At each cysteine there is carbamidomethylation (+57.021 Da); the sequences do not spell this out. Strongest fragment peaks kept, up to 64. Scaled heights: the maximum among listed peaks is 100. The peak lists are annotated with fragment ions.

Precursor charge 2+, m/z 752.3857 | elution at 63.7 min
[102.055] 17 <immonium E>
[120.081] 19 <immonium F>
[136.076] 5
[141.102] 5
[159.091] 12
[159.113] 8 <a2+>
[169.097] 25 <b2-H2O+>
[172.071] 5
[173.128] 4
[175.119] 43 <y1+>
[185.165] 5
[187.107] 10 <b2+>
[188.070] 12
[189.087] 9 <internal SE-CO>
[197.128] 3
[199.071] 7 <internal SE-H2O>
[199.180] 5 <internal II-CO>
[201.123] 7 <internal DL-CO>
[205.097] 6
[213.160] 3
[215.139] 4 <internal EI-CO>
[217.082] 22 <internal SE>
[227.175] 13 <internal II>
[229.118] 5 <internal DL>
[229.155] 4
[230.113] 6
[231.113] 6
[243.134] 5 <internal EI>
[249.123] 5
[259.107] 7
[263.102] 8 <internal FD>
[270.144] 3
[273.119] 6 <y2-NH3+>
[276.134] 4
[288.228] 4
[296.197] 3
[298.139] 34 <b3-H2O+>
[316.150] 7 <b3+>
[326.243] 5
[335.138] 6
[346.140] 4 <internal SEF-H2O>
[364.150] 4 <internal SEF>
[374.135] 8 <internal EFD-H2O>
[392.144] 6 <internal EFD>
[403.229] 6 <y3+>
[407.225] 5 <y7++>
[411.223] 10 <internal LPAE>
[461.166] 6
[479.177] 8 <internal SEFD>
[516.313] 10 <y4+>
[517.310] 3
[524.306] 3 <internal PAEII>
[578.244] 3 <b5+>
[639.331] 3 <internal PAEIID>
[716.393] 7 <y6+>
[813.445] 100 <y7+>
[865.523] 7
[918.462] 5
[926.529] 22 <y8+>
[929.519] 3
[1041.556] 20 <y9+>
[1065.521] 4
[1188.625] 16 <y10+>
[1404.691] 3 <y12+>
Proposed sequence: VSEFDLPAEIIDR (0.99)
PTMs: none
Calculated mass: 1502.7617 Da
Precursor error: -3.2 ppm
Explained intensity: 78%
Bonds covered: 10 of 12
From protein: Geranylgeranyl reductase (Synpcc7942_0385, Q31RA2)
Residues: 92-104
Taxon: Synechococcus elongatus
Precursor neutral mass: 1502.757 Da
Termini: one end was not made by the enzyme

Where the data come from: Sample organism: Synechococcus elongatus PCC 7942 = FACHB-805. The study examines how thylakoid membranes and photosynthetic complexes are formed in the cyanobacterium Synechococcus elongatus PCC 7942. Thylakoid biogenesis was modulated by light: cultures were grown 14 days under growth light or high light, then the high-light culture was moved to low light for 5 days. Thylakoid membrane proteomes were compared across these stages by label-free quantification. Sample conditions: strain: PCC 7942; material: isolated thylakoid membranes; genotype: wild type; medium: BG11; treatment: growth light (40 µmol photons m-2 s-1); time: 14 days. Proteins were proteolysed with trypsin. Instrument for these spectra: Q Exactive.